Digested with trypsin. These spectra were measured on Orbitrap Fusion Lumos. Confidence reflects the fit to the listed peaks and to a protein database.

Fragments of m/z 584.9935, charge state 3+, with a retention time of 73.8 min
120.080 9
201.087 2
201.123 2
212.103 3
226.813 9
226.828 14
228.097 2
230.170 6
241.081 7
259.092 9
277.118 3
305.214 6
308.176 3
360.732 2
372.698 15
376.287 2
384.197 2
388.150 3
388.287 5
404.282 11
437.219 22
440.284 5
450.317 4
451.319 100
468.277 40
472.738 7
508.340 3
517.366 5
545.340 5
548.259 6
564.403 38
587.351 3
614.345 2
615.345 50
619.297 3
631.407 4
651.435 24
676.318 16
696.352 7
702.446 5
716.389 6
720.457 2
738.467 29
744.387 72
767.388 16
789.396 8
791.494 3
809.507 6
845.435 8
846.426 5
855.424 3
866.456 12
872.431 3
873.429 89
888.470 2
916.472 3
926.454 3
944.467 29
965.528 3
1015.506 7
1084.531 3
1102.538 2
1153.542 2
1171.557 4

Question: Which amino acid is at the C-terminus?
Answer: Lysine, symbol K.

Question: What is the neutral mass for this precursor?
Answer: 1751.959 Da. Working: subtract the proton mass 1.00728 from the m/z, then multiply by 3.

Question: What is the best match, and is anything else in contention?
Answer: {"(+304.21)-YFEEAASSLK(+304.21)": 0.99}

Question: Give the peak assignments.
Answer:
451.319 y1
873.429 b4
744.387 b3
615.345 b2
468.277 b1
564.403 y2
738.467 y4
944.467 b5
651.435 y3
120.080 immonium F
259.092 internal-EE
845.435 a4
241.081 internal-EE-H2O
1015.506 b6
305.214 intact tag
716.389 a3
809.507 y5
440.284 a1
1171.557 b8-H2O
916.472 a5
587.351 a2
1084.531 b7-H2O
277.118 internal-FE
791.494 y5-H2O
855.424 b4-H2O
926.454 b5-H2O
720.457 y4-H2O
201.087 internal-EA
201.123 internal-SL
1102.538 b7
360.732 y4-H2O++

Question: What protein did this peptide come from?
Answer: Glutamine--fructose-6-phosphate aminotransferase [isomerizing] (glmS, Q6MHW0), residues 473 to 482.

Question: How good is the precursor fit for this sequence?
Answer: m/z calculated: 584.9936. Resulting error: -0.2 ppm.

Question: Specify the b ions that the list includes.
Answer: b1, b2, b3, b4, b5, b6 and b7.